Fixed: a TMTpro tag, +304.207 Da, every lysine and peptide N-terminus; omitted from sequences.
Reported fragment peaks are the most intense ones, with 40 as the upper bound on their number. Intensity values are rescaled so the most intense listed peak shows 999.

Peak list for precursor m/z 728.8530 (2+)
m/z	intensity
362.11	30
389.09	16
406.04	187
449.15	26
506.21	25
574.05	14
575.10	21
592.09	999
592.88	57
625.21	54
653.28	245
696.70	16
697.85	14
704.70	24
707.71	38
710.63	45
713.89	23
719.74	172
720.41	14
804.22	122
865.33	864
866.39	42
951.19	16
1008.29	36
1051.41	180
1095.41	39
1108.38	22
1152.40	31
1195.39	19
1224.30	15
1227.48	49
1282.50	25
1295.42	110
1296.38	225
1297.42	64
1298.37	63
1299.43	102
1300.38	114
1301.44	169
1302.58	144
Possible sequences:
1. GSGFPDGEGSSR | 99%
Molecular formula: C54[13C]7H94N16[15N]2O23; Calculated mass: 1455.6915 Da; Share of listed intensity explained: 70%; Bond coverage: 9 of 11; Protein match: Leukosialin (SPN, P16150); Protein positions: 327-338; Protein's organism: Homo sapiens; Neutral mass: 1455.691 Da
Assigned peaks:
m/z 362.11: b1
m/z 389.09: y4-17
m/z 406.04: y4
m/z 449.15: b2
m/z 506.21: b3
m/z 575.10: y6-17
m/z 592.09: y6
m/z 625.21: a4
m/z 653.28: b4
m/z 719.74: prec-18(2+)
m/z 804.22: y8
m/z 865.33: b6
m/z 866.39: b6 iso1
m/z 1008.29: y10
m/z 1051.41: b8
m/z 1095.41: y11
m/z 1108.38: b9
m/z 1195.39: b10
m/z 1282.50: b11

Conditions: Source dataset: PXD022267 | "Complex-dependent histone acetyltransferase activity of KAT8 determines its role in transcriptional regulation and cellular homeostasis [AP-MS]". organism=Homo sapiens. Sample conditions: strain: THP-1; material: cells, anti-FLAG immunoprecipitate; treatment: anti-FLAG pull-down; mixed bait: parental, FLAG-KANSL2, FLAG-KANSL3, FLAG-KAT8. Enzyme: trypsin. The peptide ions were fragmented by CID; the mass spectrometer was Orbitrap Fusion Lumos. Fragment m/z values are accurate only to about 0.5.